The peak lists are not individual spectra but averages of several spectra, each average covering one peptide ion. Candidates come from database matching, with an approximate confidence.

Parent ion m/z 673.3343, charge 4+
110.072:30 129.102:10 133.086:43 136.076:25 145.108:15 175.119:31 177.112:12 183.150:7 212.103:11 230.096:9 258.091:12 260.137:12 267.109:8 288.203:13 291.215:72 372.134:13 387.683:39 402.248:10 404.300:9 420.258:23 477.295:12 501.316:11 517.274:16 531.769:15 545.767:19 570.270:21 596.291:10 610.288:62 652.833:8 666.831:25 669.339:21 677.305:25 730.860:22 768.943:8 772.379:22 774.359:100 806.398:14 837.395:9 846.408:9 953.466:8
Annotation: y6 at 774.359, b8²⁺ at 610.288, y6²⁺ at 387.683, y1 at 175.119, imm. H at 110.072, b9²⁺ at 666.831, y5 at 677.305, imm. Y at 136.076, b11-H2O²⁺ at 772.379, b10²⁺ at 730.860, b3 at 570.270, b4 at 669.339, b7²⁺ at 545.767, y4 at 517.274, intact tag at 145.108, b5 at 806.398, int(PC[+57.0215]N) at 372.134, int(PC[+57.0215]) at 258.091, b1 at 260.137, b12-NH3²⁺ at 837.395, int(PC[+57.0215]-CO) at 230.096, int(HE) at 267.109, b6 at 953.466
Peptide: [+144.1021]-DYFVHFHEIQTELLPC[+57.0215]NVER
Match probability: 99%
Elemental formula: C119[13C]3H180N31[15N]O35S
Calculated monoisotopic mass: 2689.3081 Da

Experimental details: Species: Plasmodium falciparum. MS2 fragmentation method: HCD.